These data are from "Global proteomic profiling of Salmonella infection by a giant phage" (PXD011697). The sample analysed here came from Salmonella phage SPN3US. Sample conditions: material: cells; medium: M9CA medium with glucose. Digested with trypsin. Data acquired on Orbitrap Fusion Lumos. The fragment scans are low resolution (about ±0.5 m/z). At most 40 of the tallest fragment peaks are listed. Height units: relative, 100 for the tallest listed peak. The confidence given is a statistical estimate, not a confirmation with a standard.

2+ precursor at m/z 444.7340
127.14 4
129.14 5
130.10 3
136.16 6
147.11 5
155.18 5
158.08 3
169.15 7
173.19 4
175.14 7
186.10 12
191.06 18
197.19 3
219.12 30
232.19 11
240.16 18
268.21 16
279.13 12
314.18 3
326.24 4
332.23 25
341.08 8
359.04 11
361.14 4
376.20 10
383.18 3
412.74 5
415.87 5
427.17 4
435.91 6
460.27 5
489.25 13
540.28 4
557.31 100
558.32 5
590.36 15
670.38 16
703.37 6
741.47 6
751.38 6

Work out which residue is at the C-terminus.
Arginine, written R.

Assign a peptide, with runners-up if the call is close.
M[Oxidation]ALPVEGR
Match confidence: near certain

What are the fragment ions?
158.08 is y1-17 | 175.14 is y1 | 191.06 is a2 | 219.12 is b2 | 232.19 is y2 | 279.13 is y5^2 | 314.18 is b3-18 | 332.23 is b3 | 361.14 is y3 | 435.91 is parent-18^2 | 460.27 is y4 | 540.28 is y5-17 | 557.31 is y5 | 558.32 is y5 13C | 670.38 is y6 | 741.47 is y7

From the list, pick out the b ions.
b2 and b3.

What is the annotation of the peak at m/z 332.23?
m/z 332.23, ion b3, the first 3 residues (MAL), charge 1+.

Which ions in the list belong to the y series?
y1, y2, y3, y4, y5, y6 and y7.

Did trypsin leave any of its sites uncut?
It has none.